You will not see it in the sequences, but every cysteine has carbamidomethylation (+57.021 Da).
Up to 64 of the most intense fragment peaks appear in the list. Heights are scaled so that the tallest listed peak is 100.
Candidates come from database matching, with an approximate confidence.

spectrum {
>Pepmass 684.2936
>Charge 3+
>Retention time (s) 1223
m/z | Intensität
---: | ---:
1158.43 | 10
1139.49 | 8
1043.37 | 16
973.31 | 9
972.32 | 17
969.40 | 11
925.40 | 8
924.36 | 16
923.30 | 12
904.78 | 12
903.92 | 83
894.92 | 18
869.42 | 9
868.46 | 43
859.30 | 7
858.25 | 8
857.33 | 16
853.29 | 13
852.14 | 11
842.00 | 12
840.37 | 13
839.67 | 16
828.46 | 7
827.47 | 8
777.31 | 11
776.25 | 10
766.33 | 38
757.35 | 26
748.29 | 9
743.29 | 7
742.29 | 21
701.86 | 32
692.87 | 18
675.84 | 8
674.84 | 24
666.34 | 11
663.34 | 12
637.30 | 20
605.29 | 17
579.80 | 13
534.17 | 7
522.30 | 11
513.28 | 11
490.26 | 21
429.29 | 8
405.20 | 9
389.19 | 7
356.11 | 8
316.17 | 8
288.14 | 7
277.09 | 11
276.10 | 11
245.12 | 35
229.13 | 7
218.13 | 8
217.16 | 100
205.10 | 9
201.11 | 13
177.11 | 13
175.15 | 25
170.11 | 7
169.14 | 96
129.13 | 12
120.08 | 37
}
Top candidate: LMAGFEEDDADDHDTTLR
Confidence: confident
Chemical formula: C84H127N23O35S; Theoretical neutral mass: 2049.8586 Da; Share of listed intensity explained: 62%; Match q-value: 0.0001; From protein: Golgi to ER traffic protein 4 homolog (CG9853, Q9VN19); Protein's organism: Drosophila melanogaster; Observed mass: 2049.859 Da; Order not fixed by the main ion series: T16-L17
Ions assigned: 175.15 -> y1; 389.19 -> y3; 490.26 -> y4; 605.29 -> y5; 742.29 -> y6; 857.33 -> y7; 429.29 -> y7²⁺; 972.32 -> y8; 1043.37 -> y9; 522.30 -> y9²⁺; 1158.43 -> y10; 579.80 -> y10²⁺; 637.30 -> y11²⁺; 701.86 -> y12²⁺; 766.33 -> y13²⁺; 839.67 -> y14²⁺; 868.46 -> y15²⁺; 903.92 -> y16²⁺; 969.40 -> y17²⁺; 245.12 -> b2; 316.17 -> b3; 513.28 -> y9-H2O²⁺; 692.87 -> y12-H2O²⁺; 757.35 -> y13-H2O²⁺; 894.92 -> y16-H2O²⁺; 356.11 -> b4-NH3; 217.16 -> a2; 120.08 -> imm. F; 743.29 -> y6 M+1; 858.25 -> y7 M+1; 973.31 -> y8 M+1

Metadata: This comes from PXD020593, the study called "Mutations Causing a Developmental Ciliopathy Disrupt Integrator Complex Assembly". The study's record names Drosophila melanogaster and Homo sapiens. The sample: strain: S2. Protein digestion was performed with trypsin. The instrument used was Orbitrap Fusion. Low-resolution MS/MS; allow 0.5 m/z on fragment masses.